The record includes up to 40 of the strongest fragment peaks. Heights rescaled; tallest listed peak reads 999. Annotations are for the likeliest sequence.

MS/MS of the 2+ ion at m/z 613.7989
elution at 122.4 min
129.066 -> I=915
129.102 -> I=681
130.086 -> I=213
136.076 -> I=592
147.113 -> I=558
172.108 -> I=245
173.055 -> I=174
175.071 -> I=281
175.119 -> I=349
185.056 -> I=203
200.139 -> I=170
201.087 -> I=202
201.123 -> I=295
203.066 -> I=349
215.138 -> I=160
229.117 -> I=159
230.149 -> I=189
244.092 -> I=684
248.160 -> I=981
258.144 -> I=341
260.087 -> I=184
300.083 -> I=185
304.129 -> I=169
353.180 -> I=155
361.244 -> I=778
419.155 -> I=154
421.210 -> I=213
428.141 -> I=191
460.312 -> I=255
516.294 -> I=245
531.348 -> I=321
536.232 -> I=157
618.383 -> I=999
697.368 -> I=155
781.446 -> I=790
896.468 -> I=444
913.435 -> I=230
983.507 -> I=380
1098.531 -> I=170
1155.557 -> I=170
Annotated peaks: 618.383 -> y6; 248.160 -> y2; 129.066 -> b2; 781.446 -> y7; 361.244 -> y3; 244.092 -> b3; 129.102 -> y1-H2O; 136.076 -> imm. Y; 147.113 -> y1; 896.468 -> y8; 983.507 -> y9; 203.066 -> internal DS; 258.144 -> internal SAV; 531.348 -> y5; 175.071 -> internal DS-CO; 460.312 -> y4; 130.086 -> y1-NH3; 421.210 -> internal YSAV; 185.056 -> internal DS-H2O; 428.141 -> b5-H2O; 230.149 -> y2-H2O; 260.087 -> internal GDS; 173.055 -> internal GD; 1155.557 -> y11; 1098.531 -> y10; 215.138 -> internal IT
Putative IDs:
  AGDSDYSAVITK (very high)
Modified residues: none
Precursor mass error: +0.5 ppm
Intensity explained: 80%
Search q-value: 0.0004
Residues whose order the peaks leave open: none

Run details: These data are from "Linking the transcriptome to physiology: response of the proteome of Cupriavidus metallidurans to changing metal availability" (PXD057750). Sample organism: Cupriavidus metallidurans CH34. Sample conditions: medium: Tris-buffered mineral salt medium with sodium gluconate. The proteins had been digested by trypsin. Mass spectrometer Orbitrap Exploris 480, fragmentation HCD.